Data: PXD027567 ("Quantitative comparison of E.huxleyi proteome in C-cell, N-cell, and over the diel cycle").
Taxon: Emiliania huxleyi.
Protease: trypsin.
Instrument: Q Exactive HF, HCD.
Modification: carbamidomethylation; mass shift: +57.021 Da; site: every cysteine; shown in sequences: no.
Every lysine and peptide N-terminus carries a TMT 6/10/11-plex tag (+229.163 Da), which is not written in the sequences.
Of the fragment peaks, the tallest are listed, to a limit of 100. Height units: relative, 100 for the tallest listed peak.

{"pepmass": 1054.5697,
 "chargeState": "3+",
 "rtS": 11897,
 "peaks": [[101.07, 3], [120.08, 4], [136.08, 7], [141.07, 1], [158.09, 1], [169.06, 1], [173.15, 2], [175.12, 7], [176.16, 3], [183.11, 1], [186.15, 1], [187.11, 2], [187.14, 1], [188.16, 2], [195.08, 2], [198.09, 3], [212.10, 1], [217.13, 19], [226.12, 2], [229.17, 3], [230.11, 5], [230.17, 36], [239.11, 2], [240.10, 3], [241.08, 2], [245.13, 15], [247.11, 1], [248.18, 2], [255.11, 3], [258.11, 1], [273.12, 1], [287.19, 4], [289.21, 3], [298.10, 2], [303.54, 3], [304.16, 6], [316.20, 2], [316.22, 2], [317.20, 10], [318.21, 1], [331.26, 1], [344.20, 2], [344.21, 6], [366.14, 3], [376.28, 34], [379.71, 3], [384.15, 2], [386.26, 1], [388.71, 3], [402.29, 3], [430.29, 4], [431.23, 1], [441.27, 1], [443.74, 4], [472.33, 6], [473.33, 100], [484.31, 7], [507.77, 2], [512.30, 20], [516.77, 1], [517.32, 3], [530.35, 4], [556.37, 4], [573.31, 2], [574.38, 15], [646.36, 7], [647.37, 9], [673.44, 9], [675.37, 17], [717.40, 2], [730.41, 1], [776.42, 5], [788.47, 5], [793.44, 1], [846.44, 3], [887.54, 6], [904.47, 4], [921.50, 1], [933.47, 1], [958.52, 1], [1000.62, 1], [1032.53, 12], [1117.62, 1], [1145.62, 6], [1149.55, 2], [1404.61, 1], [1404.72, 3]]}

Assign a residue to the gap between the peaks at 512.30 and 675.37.
The peaks are 163.07 apart, matching tyrosine (Y) with residue mass 163.06.

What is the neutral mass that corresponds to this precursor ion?
It comes to 3160.687 Da, via (m/z − 1.00728) × 3.

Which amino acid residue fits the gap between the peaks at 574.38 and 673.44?
gap=99.06; residue=valine (V); residue mass=99.07

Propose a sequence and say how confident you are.
GGPAYTQQLPFVSGQEGGGTIVDVTPK
Conf.: 99%

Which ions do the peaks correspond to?
101.07 is immonium Q, 120.08 is immonium F, 136.08 is immonium Y, 187.11 is int(VS), 212.10 is int(TQ-18), 217.13 is int(PF-28), 226.12 is int(GPA), 230.11 is int(TQ), 230.17 is intact tag, 240.10 is int(QE-18), 245.13 is int(PF), 255.11 is int(SGQ-18), 258.11 is int(QE), 273.12 is int(SGQ), 287.19 is b1, 316.22 is a2, 344.20 is int(PFV), 344.21 is b2, 376.28 is y1, 431.23 is int(PFVS), 441.27 is b3, 473.33 is y2, 484.31 is a4, 512.30 is b4, 556.37 is y3-18, 574.38 is y3, 647.37 is a5, 673.44 is y4, 675.37 is b5, 776.42 is b6, 788.47 is y5, 887.54 is y6, 904.47 is b7, 1000.62 is y7, 1032.53 is b8, 1117.62 is a9, 1145.62 is b9

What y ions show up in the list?
y1, y2, y3, y4, y5, y6 and y7.

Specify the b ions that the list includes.
b1, b2, b3, b4, b5, b6, b7, b8 and b9.

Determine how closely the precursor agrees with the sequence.
The calculated m/z is 1054.5676, so the error is +2.0 ppm.